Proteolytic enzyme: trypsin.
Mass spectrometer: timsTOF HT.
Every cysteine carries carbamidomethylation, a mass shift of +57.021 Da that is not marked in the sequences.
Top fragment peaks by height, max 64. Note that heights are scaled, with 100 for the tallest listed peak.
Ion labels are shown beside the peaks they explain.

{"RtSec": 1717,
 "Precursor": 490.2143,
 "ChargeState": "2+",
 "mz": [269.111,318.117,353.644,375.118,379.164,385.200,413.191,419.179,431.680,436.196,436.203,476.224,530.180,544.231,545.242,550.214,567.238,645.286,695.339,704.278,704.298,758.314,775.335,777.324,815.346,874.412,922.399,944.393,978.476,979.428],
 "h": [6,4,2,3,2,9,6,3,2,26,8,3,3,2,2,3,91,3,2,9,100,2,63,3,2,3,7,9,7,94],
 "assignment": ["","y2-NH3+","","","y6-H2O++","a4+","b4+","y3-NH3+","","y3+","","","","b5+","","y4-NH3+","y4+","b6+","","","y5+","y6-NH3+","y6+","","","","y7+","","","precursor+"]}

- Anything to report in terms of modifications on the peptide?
  Negative.

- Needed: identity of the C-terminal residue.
  The residue is arginine (R).

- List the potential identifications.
  GFAHMTCR
Assignment confidence: 99%
Not ruled out: -

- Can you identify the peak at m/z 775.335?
  Peak at m/z 775.335, assigned y6+: the last 6 residues (AHMTCR), charge 1+.